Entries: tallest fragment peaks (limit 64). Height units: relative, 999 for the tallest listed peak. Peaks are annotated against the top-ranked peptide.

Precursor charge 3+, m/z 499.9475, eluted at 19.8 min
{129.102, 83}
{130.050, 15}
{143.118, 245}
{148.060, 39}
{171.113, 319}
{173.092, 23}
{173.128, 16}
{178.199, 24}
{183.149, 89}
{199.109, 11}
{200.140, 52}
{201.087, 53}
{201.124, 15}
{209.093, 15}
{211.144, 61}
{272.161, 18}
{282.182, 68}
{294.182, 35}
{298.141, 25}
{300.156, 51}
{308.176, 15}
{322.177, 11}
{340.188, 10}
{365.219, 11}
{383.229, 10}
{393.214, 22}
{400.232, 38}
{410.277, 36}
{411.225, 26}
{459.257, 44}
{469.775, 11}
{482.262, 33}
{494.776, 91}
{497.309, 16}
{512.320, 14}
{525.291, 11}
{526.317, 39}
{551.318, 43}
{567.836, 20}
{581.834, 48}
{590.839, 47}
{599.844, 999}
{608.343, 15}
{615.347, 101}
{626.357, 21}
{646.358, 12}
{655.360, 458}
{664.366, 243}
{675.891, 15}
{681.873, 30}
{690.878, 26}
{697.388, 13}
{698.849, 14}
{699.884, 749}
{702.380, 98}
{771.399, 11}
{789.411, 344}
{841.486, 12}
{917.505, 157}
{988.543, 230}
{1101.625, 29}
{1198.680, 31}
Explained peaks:
mz,ion
130.050,y(1)-H2O
143.118,a(2)
148.060,y(1)
171.113,b(2)
173.092,internal-AE-CO
183.149,internal-PI-CO
200.140,internal-AK
201.087,internal-AE
211.144,internal-PI
272.161,a(3)
282.182,internal-PIA
298.141,internal-AEP
300.156,b(3)
308.176,y(5) 2+
322.177,internal-EPI-H2O
340.188,internal-EPI
400.232,y(11) 3+
410.277,internal-PIAK
411.225,internal-AEPI
459.257,y(8) 2+
482.262,b(10)-NH3 2+
494.776,y(9) 2+
497.309,internal-PIAKS
551.318,y(10) 2+
590.839,y(11)-H2O 2+
599.844,y(11) 2+
615.347,y(5)
655.360,y(12)-H2O 2+
664.366,y(12) 2+
675.891,b(13) 2+
690.878,y(13)-H2O 2+
699.884,y(13) 2+
702.380,y(6)
771.399,y(7)-H2O
789.411,y(7)
917.505,y(8)
988.543,y(9)
1101.625,y(10)
1198.680,y(11)
Best candidate: VAEPIAKSSPRTIE, probability 0.99
Mass error: +0.5 ppm; Share of listed intensity explained: 91%; Cleavages seen: 10 of 13; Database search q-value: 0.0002; Measured neutral mass: 1496.821 Da

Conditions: Organism(s): Physcomitrium patens. Endogenous peptide extraction as described previously; LC-MS/MS on a Q Exactive HF. Conditions of this sample: material: gametophore; extract: endogenous peptides. The peptides under study were measured in the absence of a protease digestion step. Tandem mass spectra were obtained on Q Exactive HF by means of HCD fragmentation.